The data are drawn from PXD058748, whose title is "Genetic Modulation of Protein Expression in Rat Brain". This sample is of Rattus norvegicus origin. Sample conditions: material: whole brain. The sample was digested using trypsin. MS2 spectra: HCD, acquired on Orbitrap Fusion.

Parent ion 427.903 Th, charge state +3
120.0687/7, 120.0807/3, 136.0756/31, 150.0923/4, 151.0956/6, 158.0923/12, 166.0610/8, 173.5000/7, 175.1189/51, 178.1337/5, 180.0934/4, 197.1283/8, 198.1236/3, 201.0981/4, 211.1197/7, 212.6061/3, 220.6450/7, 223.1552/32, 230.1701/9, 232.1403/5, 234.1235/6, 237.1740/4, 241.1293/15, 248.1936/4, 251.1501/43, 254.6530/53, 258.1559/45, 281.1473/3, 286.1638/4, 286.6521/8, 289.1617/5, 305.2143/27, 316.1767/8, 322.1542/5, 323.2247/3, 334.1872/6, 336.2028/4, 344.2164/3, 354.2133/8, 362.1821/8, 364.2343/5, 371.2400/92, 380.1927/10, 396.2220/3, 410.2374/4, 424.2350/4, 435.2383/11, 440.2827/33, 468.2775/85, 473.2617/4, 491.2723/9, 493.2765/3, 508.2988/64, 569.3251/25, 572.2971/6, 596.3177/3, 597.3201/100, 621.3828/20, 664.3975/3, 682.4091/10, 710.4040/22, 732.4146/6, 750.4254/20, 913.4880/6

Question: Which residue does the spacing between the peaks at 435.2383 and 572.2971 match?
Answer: Gap 137.0588: histidine (H), residue mass 137.0589.

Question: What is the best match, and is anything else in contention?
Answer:
- (+304.21)-YEIHLM(+15.99)R	99%

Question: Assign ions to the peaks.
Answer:
mz,ion
175.1189,y1
322.1542,y2
435.2383,y3
572.2971,y4
286.6521,y4++
468.2775,b1
597.3201,b2
710.4040,b3
424.2350,b4++
158.0923,y1-NH3
258.1559,y2-CH4SO
371.2400,y3-CH4SO
508.2988,y4-CH4SO
254.6530,y4-CH4SO++
621.3828,y5-CH4SO
750.4254,y6-CH4SO
440.2827,a1
569.3251,a2
682.4091,a3
362.1821,EIH-H2O internal
364.2343,IHL internal
380.1927,EIH internal
493.2765,EIHL internal
136.0756,immonium Y
305.2143,cleaved tag

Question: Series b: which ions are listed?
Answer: b1, b2, b3 and b4.

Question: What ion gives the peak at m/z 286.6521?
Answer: What appears at m/z 286.6521 is y4++, namely the last 4 residues (HLMR), charge 2+.

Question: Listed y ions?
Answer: y1, y2, y3 and y4.